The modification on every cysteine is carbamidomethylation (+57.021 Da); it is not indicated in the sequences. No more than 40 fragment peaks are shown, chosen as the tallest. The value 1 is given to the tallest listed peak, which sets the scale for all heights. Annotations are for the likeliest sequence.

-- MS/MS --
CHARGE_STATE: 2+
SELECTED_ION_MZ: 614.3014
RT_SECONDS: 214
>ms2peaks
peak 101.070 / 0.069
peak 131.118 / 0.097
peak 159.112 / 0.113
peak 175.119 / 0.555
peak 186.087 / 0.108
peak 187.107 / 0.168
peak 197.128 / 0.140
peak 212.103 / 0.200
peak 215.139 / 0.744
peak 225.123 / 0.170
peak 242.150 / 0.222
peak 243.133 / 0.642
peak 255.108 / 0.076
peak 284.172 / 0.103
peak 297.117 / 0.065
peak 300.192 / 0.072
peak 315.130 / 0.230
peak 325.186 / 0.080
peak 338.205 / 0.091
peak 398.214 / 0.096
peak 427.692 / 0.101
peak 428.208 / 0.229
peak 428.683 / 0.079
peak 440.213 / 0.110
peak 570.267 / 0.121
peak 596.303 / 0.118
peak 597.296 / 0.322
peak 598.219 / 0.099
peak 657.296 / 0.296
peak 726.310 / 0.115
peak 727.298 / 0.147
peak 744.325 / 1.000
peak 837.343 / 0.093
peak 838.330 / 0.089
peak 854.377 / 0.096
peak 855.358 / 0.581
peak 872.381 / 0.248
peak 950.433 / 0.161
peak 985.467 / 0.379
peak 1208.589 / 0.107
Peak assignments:
* 284.172 = y2 +HK
* 398.214 = y3 +N
* 570.267 = y5 +GD
* 657.296 = y6 +S
* 744.325 = y7 +S
* 872.381 = y8 +Q
* 985.467 = y9 +L
* 243.133 = b2 +EL
* 726.310 = y7-H2O
* 727.298 = y7-NH3
* 854.377 = y8-H2O
* 855.358 = y8-NH3
* 427.692 = y8-H2O^2
* 225.123 = b2-H2O
* 338.205 = b3-H2O
* 215.139 = a2
* 242.150 = int. LQ
* 101.070 = immonium Q
Rank 1: ELLQSSGDNHK (prob. 99%)
Modifications: none
Molecular formula: C50H82N16O20
Intensity explained: 61%
Bond coverage: 7 of 10
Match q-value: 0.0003
Measured neutral mass: 1226.588 Da
Order not fixed by the main ion series: E1-L2, G7-D8, H10-K11

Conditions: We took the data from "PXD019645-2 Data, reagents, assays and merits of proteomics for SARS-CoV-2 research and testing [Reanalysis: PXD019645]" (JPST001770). Digested with trypsin. Spectrometer: Orbitrap Fusion Lumos.